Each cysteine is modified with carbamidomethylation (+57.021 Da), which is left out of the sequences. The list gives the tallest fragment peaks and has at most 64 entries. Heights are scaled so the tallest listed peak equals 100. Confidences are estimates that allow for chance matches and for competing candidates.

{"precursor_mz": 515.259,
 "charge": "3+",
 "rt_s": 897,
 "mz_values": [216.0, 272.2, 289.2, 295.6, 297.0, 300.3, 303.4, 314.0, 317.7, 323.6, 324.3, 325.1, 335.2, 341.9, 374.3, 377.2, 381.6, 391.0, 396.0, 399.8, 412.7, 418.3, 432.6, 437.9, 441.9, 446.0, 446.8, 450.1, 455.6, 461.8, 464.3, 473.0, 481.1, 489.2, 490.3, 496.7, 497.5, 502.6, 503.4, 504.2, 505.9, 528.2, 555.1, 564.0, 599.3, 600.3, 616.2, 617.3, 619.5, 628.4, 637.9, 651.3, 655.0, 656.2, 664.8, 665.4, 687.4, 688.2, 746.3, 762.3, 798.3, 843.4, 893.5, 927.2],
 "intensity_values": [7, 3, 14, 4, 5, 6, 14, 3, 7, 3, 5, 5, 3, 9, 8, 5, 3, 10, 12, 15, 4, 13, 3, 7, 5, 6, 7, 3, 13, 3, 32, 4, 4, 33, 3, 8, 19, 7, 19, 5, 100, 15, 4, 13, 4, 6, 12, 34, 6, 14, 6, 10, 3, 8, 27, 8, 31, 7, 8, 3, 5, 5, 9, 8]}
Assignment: SKHGLQFEQAENR, probability 0.99
Cleavages seen: 7 of 12; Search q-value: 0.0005; Source protein: Ornithine carbamoyltransferase (C8U37_11383, A0A2T5IIQ2); Organism: Trichococcus patagoniensis; Observed mass: 1542.755 Da; Stretches of unproven order: S1-K2, H3-Q6, N12-R13
Peak assignments: y2 289.2, b7^2 399.8, y3 418.3, b8-H2O^2 455.6, b8^2 464.3, y4 489.2, y4 13C 490.3, b9^2 528.2, b10^2 564.0, y5-NH3 600.3, y5 617.3, b11^2 628.4, b6 651.3, y11^2 664.8, y6 746.3, b7 798.3, y7 893.5

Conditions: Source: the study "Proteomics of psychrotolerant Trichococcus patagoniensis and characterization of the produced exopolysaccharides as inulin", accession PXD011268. The sample was taken from Trichococcus patagoniensis. Experimental condition: strain: DSM 18806T; material: cells; treatment: growth at 30 °C; extract: French press lysate, in-gel tryptic digest; fraction: gel slice b. Protease: trypsin. Setup: LTQ Orbitrap, CID. MS2 resolution: low (0.5 m/z tolerance).